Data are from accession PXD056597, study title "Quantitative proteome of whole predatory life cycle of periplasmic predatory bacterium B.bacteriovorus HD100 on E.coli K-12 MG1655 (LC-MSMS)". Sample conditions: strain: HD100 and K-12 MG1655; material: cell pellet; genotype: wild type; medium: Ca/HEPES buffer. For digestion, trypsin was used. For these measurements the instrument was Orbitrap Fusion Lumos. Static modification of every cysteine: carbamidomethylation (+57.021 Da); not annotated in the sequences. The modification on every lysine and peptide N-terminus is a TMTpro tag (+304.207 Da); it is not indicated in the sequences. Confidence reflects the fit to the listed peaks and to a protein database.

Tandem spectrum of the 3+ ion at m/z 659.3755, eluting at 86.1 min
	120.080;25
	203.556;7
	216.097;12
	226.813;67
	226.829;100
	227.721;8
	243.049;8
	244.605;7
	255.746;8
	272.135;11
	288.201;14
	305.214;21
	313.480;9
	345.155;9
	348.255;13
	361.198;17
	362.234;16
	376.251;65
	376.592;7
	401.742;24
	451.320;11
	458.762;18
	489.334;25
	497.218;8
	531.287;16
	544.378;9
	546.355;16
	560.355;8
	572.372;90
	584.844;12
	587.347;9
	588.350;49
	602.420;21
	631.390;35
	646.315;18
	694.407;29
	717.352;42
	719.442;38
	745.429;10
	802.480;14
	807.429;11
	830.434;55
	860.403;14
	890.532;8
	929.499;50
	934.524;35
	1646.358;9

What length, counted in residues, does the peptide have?
15 residues.

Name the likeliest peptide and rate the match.
GPIFTNIVLADEINR (prob. 0.99)

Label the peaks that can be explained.
120.080  immonium F
272.135  y2-NH3
305.214  intact tag
362.234  b1
531.287  y4
544.378  a3
572.372  b3
646.315  y5
717.352  y6
719.442  b4
802.480  b5-H2O
830.434  y7
929.499  y8
934.524  b6